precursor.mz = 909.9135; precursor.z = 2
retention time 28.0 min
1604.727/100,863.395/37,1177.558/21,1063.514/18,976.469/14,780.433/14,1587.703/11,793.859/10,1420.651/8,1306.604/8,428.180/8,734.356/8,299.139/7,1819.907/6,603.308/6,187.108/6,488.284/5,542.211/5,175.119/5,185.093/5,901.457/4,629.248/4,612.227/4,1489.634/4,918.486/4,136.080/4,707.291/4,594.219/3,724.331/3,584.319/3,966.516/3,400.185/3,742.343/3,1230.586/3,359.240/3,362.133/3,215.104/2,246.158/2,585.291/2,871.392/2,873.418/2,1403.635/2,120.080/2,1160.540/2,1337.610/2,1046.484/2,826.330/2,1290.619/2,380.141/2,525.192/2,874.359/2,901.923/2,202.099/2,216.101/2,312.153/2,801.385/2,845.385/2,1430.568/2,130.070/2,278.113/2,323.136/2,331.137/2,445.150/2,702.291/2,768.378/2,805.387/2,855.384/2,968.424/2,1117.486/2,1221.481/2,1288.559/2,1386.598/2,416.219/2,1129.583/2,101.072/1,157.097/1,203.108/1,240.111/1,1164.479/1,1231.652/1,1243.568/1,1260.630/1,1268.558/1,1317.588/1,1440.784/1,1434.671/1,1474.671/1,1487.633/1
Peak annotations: [(157.097, "internal-PS-CO"), (175.119, "y1"), (185.093, "internal-PS"), (187.108, "a2"), (215.104, "b2"), (246.158, "y2"), (312.153, "b3"), (359.240, "y3"), (428.180, "internal-PSNE"), (488.284, "y4"), (585.291, "y5-H2O"), (603.308, "y5"), (734.356, "y6"), (793.859, "y14-H2O²⁺"), (826.330, "b8-NH3"), (845.385, "y7-H2O"), (863.395, "y7"), (976.469, "y8"), (1046.484, "y9-NH3"), (1063.514, "y9"), (1160.540, "y10-NH3"), (1177.558, "y10"), (1288.559, "y11-H2O"), (1306.604, "y11"), (1403.635, "y12-NH3"), (1420.651, "y12"), (1489.634, "y13-H2O"), (1587.703, "y14-NH3"), (1604.727, "y14")]
What it could be: {"DVPSNENSIEMDELAR": "99%"}
Modifications: none
Calculated monoisotopic mass: 1817.8102 Da
Precursor error: +1.3 ppm
Cleavages seen: 14 of 15
From protein: Cysteine proteinase inhibitor (E5676_scaffold16G00640, A0A5A7UKU2)
Taxon: Cucumis melo
Observed mass: 1817.812 Da

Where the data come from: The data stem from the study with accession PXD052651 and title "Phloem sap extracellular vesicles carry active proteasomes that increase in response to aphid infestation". Sampled organism(s): Cucumis melo var. momordica. Sample conditions: material: phloem sap extracellular vesicles. Digestion enzyme: trypsin. The mass spectrometer was TripleTOF 5600.